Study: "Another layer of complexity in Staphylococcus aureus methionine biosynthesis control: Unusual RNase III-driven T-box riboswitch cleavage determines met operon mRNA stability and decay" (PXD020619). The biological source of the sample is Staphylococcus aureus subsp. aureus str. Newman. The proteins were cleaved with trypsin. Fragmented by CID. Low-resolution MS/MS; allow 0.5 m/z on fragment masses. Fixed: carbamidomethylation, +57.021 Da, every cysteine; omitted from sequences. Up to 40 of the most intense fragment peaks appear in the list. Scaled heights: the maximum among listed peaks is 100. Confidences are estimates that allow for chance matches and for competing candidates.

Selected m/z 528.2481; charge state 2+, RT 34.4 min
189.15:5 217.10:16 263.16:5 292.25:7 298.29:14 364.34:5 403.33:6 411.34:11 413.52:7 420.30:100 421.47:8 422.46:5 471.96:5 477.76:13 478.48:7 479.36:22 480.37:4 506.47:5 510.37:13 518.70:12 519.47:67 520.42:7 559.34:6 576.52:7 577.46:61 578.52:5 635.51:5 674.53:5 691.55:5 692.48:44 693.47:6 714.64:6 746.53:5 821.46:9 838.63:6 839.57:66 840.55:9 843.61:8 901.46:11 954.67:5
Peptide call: TDFDGVEHK[Label:13C(6)15N(2)]
Estimated probability: 99%
PTMs: a heavy SILAC label on K9
Chemical formula: C39[13C]6H66N10[15N]2O17
Monoisotopic mass: 1054.4811 Da
Mass error: +0.5 ppm
Bond coverage: 7 of 8
Species: Staphylococcus aureus
Observed mass: 1054.482 Da
Identified fragments:
189.15 5 a2
217.10 16 b2
263.16 5 unknown
292.25 7 y2
298.29 14 unknown
364.34 5 b3
403.33 6 y3-H2O
411.34 11 y7-H2O 2+
413.52 7 unknown
420.30 100 y7 2+
421.47 8 unknown
422.46 5 unknown
471.96 5 unknown
477.76 13 y8 2+
478.48 7 unknown
479.36 22 b4
480.37 4 b4 iso1
506.47 5 unknown
510.37 13 unknown
518.70 12 unknown
519.47 67 p-H2O 2+
520.42 7 unknown
559.34 6 y5-H2O
576.52 7 unknown
577.46 61 y5
578.52 5 y5 iso1
635.51 5 b6
674.53 5 y6-H2O
691.55 5 unknown
692.48 44 y6
693.47 6 y6 iso1
714.64 6 unknown
746.53 5 b7-H2O
821.46 9 y7-H2O
838.63 6 unknown
839.57 66 y7
840.55 9 y7 iso1
843.61 8 unknown
901.46 11 b8
954.67 5 y8